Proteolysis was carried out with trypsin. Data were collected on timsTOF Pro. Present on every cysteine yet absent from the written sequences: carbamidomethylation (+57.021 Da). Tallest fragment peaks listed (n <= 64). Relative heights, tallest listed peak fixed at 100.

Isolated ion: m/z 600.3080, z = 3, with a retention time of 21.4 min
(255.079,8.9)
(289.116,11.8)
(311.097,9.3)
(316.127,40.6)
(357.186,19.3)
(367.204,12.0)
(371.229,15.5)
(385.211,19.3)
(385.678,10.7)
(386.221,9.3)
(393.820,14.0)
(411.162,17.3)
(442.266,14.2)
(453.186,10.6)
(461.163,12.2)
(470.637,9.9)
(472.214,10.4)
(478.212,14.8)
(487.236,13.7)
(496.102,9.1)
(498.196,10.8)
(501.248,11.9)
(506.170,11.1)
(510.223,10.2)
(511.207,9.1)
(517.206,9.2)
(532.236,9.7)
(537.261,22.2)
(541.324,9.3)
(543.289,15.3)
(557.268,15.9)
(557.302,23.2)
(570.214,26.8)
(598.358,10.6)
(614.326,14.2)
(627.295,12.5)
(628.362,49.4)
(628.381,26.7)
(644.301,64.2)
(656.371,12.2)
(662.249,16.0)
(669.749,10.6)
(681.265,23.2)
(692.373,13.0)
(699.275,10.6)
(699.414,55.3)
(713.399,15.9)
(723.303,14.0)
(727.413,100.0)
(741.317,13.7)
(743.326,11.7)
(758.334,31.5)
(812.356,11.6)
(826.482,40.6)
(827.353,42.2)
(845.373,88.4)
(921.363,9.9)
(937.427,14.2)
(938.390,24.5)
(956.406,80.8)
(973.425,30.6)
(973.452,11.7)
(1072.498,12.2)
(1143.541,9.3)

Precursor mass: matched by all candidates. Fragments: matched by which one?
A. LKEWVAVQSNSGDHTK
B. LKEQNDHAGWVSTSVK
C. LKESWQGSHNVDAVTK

A, namely LKEWVAVQSNSGDHTK. Matched ions (b and y): 12 for A, 1 for B and 1 for C.

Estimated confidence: very high, 99%
Assigned peaks:
int SNS: 289.12
int EW: 316.13
y3-H2O: 367.20
b3: 371.23
int GDHT: 411.16
y9-H2O 2+: 478.21
int KEWV: 543.29
y5: 557.27
b4: 557.30
a5: 628.38
y6: 644.30
b5: 656.37
a6: 699.41
b6: 727.41
y7-NH3: 741.32
y7: 758.33
b7: 826.48
y8-H2O: 827.35
y8: 845.37
y9-NH3: 956.41
y9: 973.43
y10: 1072.50
y11: 1143.54